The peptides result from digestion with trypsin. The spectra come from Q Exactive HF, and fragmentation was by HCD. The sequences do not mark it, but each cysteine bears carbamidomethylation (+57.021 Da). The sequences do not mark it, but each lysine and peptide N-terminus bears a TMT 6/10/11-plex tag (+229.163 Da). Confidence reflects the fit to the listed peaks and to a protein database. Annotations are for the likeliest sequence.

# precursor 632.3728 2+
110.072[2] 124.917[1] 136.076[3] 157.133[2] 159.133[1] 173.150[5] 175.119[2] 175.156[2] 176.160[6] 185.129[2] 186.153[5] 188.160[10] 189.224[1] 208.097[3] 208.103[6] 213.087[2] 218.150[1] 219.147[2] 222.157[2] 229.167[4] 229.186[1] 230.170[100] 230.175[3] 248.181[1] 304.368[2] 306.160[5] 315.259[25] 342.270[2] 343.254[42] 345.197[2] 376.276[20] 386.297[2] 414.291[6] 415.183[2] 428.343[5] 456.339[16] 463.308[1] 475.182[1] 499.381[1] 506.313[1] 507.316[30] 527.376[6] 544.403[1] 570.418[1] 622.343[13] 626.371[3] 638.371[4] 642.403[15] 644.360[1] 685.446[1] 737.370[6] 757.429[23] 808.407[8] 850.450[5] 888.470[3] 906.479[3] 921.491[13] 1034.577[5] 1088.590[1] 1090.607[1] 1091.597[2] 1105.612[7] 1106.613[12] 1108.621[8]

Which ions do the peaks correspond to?
y1 (376.276), y2 (507.316), y3 (622.343), y4 (737.370), y5 (808.407), y6 (921.491), b1 (343.254), b2 (456.339), b3 (527.376), b4 (642.403), b5 (757.429), b6 (888.470), a1 (315.259), a2 (428.343), a3 (499.381), LA-CO internal (157.133), LA internal (185.129), LADD internal (415.183), cleaved tag (230.170)

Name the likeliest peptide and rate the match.
1. LLADDMK [almost certain, 99%]

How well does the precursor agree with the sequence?
Calculation gives m/z 632.3728, hence an error of 0.0 ppm.

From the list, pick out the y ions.
y1, y2, y3, y4, y5 and y6.

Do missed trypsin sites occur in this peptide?
Missed sites: 0.

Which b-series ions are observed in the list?
b1, b2, b3, b4, b5 and b6.